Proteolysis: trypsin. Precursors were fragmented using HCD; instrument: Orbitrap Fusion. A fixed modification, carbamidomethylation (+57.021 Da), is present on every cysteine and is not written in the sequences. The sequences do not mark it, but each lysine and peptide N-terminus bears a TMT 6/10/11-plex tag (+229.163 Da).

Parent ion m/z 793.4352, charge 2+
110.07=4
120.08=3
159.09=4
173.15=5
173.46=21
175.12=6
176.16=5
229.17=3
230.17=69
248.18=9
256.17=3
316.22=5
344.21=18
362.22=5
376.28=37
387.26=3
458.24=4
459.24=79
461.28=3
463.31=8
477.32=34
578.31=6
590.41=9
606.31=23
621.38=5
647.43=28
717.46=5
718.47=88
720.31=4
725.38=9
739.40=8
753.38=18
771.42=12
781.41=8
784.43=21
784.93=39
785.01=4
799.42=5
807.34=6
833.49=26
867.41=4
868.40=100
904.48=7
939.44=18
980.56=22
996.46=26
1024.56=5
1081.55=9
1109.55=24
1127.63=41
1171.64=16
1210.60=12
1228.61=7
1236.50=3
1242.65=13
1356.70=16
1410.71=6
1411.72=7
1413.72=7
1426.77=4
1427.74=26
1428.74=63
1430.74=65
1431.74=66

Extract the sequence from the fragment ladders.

Converting the precursor at m/z 793.4352 (2+) to neutral mass gives 1584.856 Da.

In the y series, reading runs from the C-terminus and begins at water plus a proton (19.018):
y1 376.28: +357.26 = K(+229.16)
y2 477.32: +101.04 = T
y3 590.41: +113.09 = L/I
y4 647.43: +57.02 = G
y5 718.47: +71.04 = A
y6 833.49: +115.02 = D
y7 980.56: +147.07 = F
y8 1127.63: +147.07 = F
y9 1242.65: +115.02 = D
Between the last y ion and the whole peptide (MH+): 343.21 = N with the terminal +229.16

b fragments, read from the N-terminus, starting with one proton (1.007):
b1 344.21: +343.20 = N with the terminal +229.16
b2 459.24: +115.03 = D
b3 606.31: +147.07 = F
b4 753.38: +147.07 = F
b5 868.40: +115.02 = D
b6 939.44: +71.04 = A
b7 996.46: +57.02 = G
b8 1109.55: +113.09 = L/I
b9 1210.60: +101.05 = T
Spacing between the final b ion and MH+ minus water: 357.25 = K(+229.16)

Match = NDFFDAGITK, mass (calc.) = 1584.855 Da. These steps cannot tell L from I.

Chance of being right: 99%
Peak labels:
* 120.08 = immonium F
* 230.17 = whole tag
* 316.22 = a_1
* 344.21 = b_1
* 376.28 = y_1
* 459.24 = b_2
* 477.32 = y_2
* 578.31 = a_3
* 590.41 = y_3
* 606.31 = b_3
* 647.43 = y_4
* 718.47 = y_5
* 725.38 = a_4
* 753.38 = b_4
* 784.43 = precursor-H2O 2+
* 784.93 = precursor-NH3 2+
* 833.49 = y_6
* 868.40 = b_5
* 939.44 = b_6
* 980.56 = y_7
* 996.46 = b_7
* 1081.55 = a_8
* 1109.55 = b_8
* 1127.63 = y_8
* 1210.60 = b_9
* 1242.65 = y_9